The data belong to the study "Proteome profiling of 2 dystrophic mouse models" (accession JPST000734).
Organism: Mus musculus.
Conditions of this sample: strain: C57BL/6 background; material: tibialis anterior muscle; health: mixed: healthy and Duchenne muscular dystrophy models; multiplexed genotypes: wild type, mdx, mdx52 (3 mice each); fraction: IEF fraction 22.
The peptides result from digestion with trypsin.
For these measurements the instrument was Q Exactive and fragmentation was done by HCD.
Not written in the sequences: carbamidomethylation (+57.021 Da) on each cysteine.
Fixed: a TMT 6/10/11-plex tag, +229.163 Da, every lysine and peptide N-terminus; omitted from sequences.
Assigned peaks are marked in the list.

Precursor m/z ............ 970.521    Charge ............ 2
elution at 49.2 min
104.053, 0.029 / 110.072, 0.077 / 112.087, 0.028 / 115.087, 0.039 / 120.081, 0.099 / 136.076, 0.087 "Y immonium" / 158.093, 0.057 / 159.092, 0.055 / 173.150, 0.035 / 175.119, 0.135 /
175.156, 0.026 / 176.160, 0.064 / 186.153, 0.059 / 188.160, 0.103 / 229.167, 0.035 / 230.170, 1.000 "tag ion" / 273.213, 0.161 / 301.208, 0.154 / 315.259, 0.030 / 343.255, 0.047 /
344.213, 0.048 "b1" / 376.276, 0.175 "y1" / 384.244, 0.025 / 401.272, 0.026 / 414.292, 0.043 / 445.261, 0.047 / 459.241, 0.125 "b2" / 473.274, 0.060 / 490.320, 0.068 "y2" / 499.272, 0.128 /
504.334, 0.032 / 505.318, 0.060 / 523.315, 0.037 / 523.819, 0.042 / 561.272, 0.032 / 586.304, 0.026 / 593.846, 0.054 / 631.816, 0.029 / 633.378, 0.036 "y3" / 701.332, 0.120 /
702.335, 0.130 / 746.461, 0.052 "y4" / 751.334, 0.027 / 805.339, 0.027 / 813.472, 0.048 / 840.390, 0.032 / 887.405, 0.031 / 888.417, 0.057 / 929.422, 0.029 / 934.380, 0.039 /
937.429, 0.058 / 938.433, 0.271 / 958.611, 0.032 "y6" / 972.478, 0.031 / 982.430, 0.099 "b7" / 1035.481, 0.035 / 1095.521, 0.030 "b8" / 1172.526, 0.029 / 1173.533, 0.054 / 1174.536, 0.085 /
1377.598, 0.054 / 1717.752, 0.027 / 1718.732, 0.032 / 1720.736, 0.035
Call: NDSGTYDLVLE(+14.02)NK
P(correct): 90%
Other candidates: none close
PTMs: methylation on E11
Elemental formula: C79[13C]8H140N18[15N]2O29
Intensity explained: 36%
Cleavages seen: 8 of 12
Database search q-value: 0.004
Protein: Titin (Ttn, A2ASS6)
Position in protein: 31989-32001
Organism: Mus musculus
Neutral mass: 1939.027 Da
Order not fixed by the main ion series: S3-D7